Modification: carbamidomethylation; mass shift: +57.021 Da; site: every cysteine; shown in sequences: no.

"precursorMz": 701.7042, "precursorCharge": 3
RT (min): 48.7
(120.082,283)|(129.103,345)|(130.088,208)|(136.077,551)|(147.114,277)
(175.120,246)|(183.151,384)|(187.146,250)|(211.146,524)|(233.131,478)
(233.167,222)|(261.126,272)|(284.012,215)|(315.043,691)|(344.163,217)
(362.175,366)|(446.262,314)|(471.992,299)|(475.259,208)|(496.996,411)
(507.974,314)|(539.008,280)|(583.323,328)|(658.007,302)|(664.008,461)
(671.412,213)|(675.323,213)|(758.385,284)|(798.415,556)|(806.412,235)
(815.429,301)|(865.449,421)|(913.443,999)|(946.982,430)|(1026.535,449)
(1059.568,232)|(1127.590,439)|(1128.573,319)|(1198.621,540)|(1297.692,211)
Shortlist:
  LPYTLSMVATIDSQHGIEK (very high)
Formula: C93H151N23O30S
Calculated monoisotopic mass: 2102.0718 Da
Error: +9.0 ppm
Share of listed intensity explained: 68%
Organism: Homo sapiens
Observed mass: 2102.091 Da
Peak identities: 129.10 y1-H2O | 130.09 y1-NH3 | 136.08 Y immonium | 147.11 y1 | 183.15 a2 | 211.15 b2 | 233.13 internal PY-CO | 261.13 internal PY | 344.16 internal PYT-H2O | 362.18 internal PYT | 446.26 y4 | 475.26 b4 | 583.32 y5 | 664.01 y18+++ | 758.39 y14++ | 798.42 y7 | 806.41 b7 | 865.45 y16++ | 913.44 y8 | 946.98 y17++ | 1026.54 y9 | 1059.57 b10-H2O | 1127.59 y10 | 1198.62 y11 | 1297.69 y12

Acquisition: The sample was sourced from Homo sapiens. Which fragmentation method? HCD.